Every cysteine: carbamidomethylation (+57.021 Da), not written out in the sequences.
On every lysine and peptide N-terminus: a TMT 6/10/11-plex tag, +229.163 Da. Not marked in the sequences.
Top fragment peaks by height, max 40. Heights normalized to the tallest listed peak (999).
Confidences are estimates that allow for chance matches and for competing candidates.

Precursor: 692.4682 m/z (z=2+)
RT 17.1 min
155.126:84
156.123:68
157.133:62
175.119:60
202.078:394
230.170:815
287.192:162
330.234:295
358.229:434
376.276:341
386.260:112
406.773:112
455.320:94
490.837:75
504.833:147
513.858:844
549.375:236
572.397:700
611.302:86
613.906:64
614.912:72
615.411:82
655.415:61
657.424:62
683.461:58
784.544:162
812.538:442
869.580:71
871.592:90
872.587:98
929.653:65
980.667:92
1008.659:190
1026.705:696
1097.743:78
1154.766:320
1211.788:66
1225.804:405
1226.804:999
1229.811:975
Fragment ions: y1 376.276, y3 572.397, y4 929.653, y5 1026.705, y5++ 513.858, y6 1097.743, y6++ 549.375, b1 287.192, b2 358.229, b4 812.538, b4++ 406.773, b6 1008.659, b6++ 504.833, a2 330.234, a4 784.544, a6 980.667, p-H2O++ 683.461, internal-PK 455.320, intact tag 230.170
Peptide: GAPKPVK [0.95]
Mods: only the fixed ones
Chemical formula: C56[13C]12H117N12[15N]3O14
Calculated mass: 1382.9218 Da
Mass error: +0.0 ppm
Share of listed intensity explained: 58%
Precursor neutral mass: 1382.922 Da
Residues whose order the peaks leave open: P5-V6

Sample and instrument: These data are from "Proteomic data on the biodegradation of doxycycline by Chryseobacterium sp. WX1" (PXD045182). Organism of origin: Chryseobacterium sp. P567. Experimental condition: strain: WX1; material: cells; time: 24 h; medium: doxycycline degradation medium. The protease used was trypsin. The instrument in this experiment was Orbitrap Exploris 480; ions were fragmented by HCD.